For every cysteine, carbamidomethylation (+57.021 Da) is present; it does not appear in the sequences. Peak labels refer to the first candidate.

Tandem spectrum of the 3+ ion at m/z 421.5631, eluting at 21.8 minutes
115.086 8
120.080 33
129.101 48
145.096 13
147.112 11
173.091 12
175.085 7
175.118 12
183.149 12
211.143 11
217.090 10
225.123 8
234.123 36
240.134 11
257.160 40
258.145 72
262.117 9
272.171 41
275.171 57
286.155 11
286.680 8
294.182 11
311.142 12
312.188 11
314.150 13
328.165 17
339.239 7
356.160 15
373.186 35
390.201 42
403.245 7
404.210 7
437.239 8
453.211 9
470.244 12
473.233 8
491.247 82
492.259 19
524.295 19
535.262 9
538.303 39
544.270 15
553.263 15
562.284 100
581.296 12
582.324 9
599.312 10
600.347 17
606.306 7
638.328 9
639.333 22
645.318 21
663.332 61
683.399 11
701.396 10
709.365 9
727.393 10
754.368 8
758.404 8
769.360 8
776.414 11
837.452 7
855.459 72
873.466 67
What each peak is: y1 +K 147.112; y2 +Q 275.171; y3 +D 390.201; y4 +T 491.247; y5 +A 562.284; y6 +T 663.332; y7 +L 776.414; b2 +NF 262.117; b5 +KPL 600.347; b6 +T 701.396; b8 +AT 873.466; b8^2+ 437.239; y1-H2O 129.101; y2-H2O 257.160; y2-NH3 258.145; y4-H2O 473.233; y5-H2O 544.270; y6-H2O 645.318; y7-H2O 758.404; b3-NH3 373.186; b4-NH3 470.244; b6-H2O 683.399; b8-H2O 855.459; a2 234.123; int TA-CO 145.096; int TA 173.091; int PL-CO 183.149; int PL 211.143; int KPL 339.239; immonium F 120.080
Best match: NFKPLTATDQK
Confidence: near certain
Modifications: none
Cleavages seen: 8 of 10
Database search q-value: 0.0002
Observed mass: 1261.667 Da
Order not fixed by the main ion series: N1-F2, K3-P4

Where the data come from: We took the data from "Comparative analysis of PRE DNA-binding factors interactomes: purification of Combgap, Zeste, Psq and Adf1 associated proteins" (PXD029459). Sample from Drosophila melanogaster. Affinity purification coupled to mass spectrometry was used to identify proteins associated with four Polycomb Response Element DNA-binding factors (Combgap, Psq, Zeste and Adf1) in Drosophila. Nuclear extracts from S2 cells were immunoprecipitated with polyclonal antibodies against each factor or with non-immune rabbit IgG as a control, each in triplicate. Experimental condition: strain: S2 cells; material: nuclear extract; extract: immunoprecipitation eluate. The enzyme used for digestion was trypsin. Acquisition instrument: Orbitrap Fusion Lumos.